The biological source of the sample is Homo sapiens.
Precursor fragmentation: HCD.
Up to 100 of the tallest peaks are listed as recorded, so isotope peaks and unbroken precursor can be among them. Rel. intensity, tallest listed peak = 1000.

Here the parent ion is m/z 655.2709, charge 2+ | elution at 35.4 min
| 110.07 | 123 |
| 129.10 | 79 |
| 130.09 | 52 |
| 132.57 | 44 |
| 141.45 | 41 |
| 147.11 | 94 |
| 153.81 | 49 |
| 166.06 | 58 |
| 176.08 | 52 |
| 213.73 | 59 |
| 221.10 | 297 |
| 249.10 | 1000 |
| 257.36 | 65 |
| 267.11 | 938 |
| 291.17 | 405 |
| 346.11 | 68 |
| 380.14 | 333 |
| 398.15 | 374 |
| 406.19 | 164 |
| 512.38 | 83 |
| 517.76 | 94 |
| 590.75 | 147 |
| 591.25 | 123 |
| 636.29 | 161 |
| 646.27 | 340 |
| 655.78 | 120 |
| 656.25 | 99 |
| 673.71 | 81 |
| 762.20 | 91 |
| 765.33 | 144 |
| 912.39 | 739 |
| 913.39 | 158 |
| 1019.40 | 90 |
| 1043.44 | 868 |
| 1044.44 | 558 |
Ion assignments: Imm-H 110.07, y1-H2O 129.10, y1-NH3 130.09, y1 147.11, b2-H2O 249.10, b2 267.11, y3 291.17, b3-H2O 380.14, b3 398.15, y4 406.19, y10²⁺ 590.75, y10²⁺ 13C 591.25, y6 636.29, precursor-H2O²⁺ 646.27, y7 765.33, y8 912.39, y8 13C 913.39, y9 1043.44, y9 13C 1044.44
Call: EHMFETEDGSK [99%]
Mods: none | Chemical formula: C54H80N14O22S | Error: -1.5 ppm | Intensity explained: 83% | Bonds covered: 8 of 10 | From protein: Spindlin-1 (SPIN1, Q9Y657) | Residues: 138-148 | Taxon: Homo sapiens | Order not fixed by the main ion series: T6-E7, G9-S10